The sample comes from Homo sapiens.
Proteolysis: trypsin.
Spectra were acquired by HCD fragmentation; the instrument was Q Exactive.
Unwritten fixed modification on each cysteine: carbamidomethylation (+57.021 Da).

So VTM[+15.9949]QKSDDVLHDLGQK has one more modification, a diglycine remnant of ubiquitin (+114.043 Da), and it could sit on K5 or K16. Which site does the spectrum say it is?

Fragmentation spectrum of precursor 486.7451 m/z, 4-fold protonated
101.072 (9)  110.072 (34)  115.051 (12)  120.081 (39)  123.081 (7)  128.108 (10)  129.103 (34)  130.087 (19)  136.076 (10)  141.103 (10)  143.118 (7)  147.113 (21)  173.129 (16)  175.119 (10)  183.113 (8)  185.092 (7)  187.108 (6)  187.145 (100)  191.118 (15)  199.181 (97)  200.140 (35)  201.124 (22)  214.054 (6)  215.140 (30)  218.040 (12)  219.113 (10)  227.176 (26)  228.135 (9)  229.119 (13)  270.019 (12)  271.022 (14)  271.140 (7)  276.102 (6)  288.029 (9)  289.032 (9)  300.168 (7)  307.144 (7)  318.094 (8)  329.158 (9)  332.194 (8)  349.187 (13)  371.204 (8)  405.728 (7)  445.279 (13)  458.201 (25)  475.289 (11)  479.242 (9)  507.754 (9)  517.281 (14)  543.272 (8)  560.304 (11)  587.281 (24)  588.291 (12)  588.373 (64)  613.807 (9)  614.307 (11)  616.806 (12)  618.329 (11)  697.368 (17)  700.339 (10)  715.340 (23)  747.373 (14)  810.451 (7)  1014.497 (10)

The evidence from y1 at 147.113, y6++ at 349.187 and y6 at 697.368 fits K5 and not K16. The peptide is VTM[+15.9949]QK[+114.0429]SDDVLHDLGQK; the site is K5.

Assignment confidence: 0.99
Ions assigned: [(147.113, "y1"), (332.194, "y3"), (445.279, "y4"), (560.304, "y5"), (697.368, "y6"), (349.187, "y6++"), (810.451, "y7"), (405.728, "y7++"), (613.807, "y11++"), (201.124, "b2"), (129.103, "y1-H2O"), (130.087, "y1-NH3"), (183.113, "b2-H2O"), (173.129, "a2"), (318.094, "int(SDD)"), (101.072, "imm. Q"), (110.072, "imm. H"), (614.307, "y11++ isotope")]